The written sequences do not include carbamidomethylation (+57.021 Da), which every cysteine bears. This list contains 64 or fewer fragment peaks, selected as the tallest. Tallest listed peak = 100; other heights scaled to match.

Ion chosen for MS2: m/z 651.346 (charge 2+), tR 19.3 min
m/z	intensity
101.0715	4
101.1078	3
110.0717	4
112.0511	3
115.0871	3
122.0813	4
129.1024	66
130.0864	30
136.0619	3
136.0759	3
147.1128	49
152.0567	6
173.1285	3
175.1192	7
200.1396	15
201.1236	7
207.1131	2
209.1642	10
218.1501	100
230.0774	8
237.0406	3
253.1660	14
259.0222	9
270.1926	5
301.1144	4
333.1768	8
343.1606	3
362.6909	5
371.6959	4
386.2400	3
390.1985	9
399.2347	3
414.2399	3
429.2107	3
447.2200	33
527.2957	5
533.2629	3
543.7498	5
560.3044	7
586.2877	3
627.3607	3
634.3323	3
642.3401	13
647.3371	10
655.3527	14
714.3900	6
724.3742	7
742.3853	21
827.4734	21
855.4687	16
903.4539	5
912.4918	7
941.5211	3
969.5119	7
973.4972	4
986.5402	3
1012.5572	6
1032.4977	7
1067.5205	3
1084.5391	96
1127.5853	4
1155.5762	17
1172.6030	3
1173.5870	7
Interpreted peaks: 147.11 y1 +K, 218.15 y2 +A, 333.18 y3 +D, 390.20 y4 +G, 447.22 y5 +G, 560.30 y6 +I, 647.34 y7 +S, 903.45 y10 +GAQ, 1032.50 y11 +E, 270.19 b2 +LR, 399.23 b3 +E, 527.30 b5 +GA, 655.35 b6 +Q, 742.39 b7 +S, 371.70 b7++, 855.47 b8 +I, 912.49 b9 +G, 969.51 b10 +G, 1084.54 b11 +D, 1155.58 b12 +A, 129.10 y1-H2O, 130.09 y1-NH3, 200.14 y2-H2O, 201.12 y2-NH3, 429.21 y5-H2O, 586.29 y12-NH3++, 253.17 b2-NH3, 724.37 b7-H2O, 362.69 b7-H2O++, 1067.52 b11-NH3, 627.36 a6, 714.39 a7, 827.47 a8, 941.52 a10, 1127.59 a12, 642.34 precursor-H2O++, 230.08 internal-GGD, 301.11 internal-GGDA, 343.16 internal-IGGD, 101.07 immonium Q, 101.11 immonium K
Ranking:
1. LREGAQSIGGDAK - 0.99
Elemental formula: C53H92N18O20
Theoretical neutral mass: 1300.6735 Da
Bonds covered: 10 of 12
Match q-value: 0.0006
Residues the ladder does not order: L1-R2, G4-A5

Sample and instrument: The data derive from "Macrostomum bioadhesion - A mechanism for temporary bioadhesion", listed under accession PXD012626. The sample analysed here came from Macrostomum lignano. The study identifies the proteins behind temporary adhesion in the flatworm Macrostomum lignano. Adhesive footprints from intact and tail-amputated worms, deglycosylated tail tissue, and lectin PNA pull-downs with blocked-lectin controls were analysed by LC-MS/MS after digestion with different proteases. Sample details: strain: DV1. Protease used: trypsin. The instrument was Q Exactive, and the fragmentation method was HCD.